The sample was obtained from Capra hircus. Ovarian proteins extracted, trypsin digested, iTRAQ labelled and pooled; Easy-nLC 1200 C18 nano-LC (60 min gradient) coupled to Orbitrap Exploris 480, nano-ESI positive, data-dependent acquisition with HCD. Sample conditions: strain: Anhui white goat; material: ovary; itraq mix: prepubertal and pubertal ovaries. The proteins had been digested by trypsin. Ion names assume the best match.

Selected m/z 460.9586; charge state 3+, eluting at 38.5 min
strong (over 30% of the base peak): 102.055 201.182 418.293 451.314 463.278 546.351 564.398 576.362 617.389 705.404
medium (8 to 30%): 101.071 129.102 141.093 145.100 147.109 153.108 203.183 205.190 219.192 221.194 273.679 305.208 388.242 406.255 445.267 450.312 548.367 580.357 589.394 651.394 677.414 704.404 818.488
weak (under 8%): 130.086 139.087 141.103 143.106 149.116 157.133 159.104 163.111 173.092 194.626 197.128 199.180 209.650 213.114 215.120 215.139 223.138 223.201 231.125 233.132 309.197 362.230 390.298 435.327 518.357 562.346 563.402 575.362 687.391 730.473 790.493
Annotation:
451.314  y1 +K(+304.21)
580.357  y2 +E
651.394  y3 +A
418.293  b1 +(+304.21)-L
546.351  b2 +Q
617.389  b3 +A
730.473  b4 +I
562.346  y2-H2O
818.488  y5-NH3
390.298  a1
518.357  a2
589.394  a3
101.071  imm. Q
102.055  imm. E
305.208  tag ion
Proposed peptide: (+304.21)-LQAIAEK(+304.21)
Est. probability: 99%
Lower-ranked matches: none
Modifications: an iTRAQ 8-plex tag on the N-terminus and an iTRAQ 8-plex tag on K7; Formula: C48[13C]14H109N15[15N]2O17; Calculated mass: 1379.8598 Da; Mass error: -4.2 ppm; Intensity explained: 38%; Cleavages seen: 6 of 6; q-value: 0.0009; Residues whose order the peaks leave open: none